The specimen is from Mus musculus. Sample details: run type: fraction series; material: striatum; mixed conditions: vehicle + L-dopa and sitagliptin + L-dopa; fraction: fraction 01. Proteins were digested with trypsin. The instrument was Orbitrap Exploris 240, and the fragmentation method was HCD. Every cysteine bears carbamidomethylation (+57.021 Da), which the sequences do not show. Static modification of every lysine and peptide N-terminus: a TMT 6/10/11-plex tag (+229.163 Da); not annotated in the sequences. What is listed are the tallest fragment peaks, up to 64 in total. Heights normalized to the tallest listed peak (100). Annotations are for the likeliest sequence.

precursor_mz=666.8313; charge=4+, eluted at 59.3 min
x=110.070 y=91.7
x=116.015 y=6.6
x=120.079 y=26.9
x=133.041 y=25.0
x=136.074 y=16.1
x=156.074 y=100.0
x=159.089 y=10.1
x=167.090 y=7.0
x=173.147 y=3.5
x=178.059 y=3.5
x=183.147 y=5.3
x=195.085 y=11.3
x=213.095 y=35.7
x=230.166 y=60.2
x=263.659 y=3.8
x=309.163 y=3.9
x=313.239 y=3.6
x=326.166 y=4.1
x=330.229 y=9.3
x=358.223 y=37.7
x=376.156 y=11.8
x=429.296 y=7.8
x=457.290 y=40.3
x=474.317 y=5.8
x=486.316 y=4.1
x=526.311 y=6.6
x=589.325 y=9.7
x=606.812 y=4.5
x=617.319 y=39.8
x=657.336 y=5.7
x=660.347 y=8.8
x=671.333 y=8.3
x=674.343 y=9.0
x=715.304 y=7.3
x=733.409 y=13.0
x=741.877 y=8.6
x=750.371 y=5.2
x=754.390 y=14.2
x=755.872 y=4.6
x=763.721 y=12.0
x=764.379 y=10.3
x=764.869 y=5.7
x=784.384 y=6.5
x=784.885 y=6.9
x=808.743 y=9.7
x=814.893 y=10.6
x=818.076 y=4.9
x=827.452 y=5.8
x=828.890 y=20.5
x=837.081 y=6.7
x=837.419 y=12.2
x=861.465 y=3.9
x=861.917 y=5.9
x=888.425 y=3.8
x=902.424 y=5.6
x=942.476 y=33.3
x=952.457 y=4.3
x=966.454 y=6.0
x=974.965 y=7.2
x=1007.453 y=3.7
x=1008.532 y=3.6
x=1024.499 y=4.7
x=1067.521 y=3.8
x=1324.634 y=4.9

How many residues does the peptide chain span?
17 amino acid residues.

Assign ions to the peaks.
  156.07 y1
  213.10 y2
  376.16 y3
  733.41 y4
  861.47 y5
  1008.53 y6
  861.92 y11²⁺
  1024.50 y14²⁺
  358.22 b1
  457.29 b2
  617.32 b3
  827.45 b5
  942.48 b6
  606.81 b8²⁺
  671.33 b9²⁺
  828.89 b11²⁺
  902.42 b12²⁺
  966.45 b13²⁺
  763.72 b14³⁺
  818.08 b15³⁺
  837.08 b16³⁺
  195.09 y2-H2O
  1324.63 b9-NH3
  330.23 a1
  429.30 a2
  589.33 a3
  326.17 int. PLD
  486.32 int. QK
  110.07 Imm-H
  120.08 Imm-F
  133.04 Imm-C(cam)
  136.07 Imm-Y
  159.09 Imm-W
  230.17 intact tag
  837.42 b16³⁺+i

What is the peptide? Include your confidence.
QVCPLDNREWEFQKYGH
Chance of being right: 0.99

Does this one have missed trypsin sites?
2; cleavage was missed after R8 and K14.